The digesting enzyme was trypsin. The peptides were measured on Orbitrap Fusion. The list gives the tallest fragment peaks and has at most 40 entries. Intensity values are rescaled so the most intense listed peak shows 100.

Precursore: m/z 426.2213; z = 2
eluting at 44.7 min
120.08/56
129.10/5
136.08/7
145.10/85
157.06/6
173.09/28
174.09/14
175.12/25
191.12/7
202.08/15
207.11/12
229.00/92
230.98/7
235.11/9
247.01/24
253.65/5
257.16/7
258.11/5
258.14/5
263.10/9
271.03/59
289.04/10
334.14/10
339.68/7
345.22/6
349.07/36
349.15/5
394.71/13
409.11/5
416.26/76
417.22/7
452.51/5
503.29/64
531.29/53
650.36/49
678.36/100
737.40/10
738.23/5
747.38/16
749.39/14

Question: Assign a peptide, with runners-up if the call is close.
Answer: NSFSGLAR
Match confidence: 0.99

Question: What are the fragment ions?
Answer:
* 175.12 = y(1) +R
* 416.26 = y(4) +GLA
* 503.29 = y(5) +S
* 650.36 = y(6) +F
* 737.40 = y(7) +S
* 202.08 = b(2) +NS
* 349.15 = b(3) +F
* 174.09 = a(2)
* 417.22 = precursor-H2O 2+
* 258.14 = internal-SGL
* 120.08 = imm. F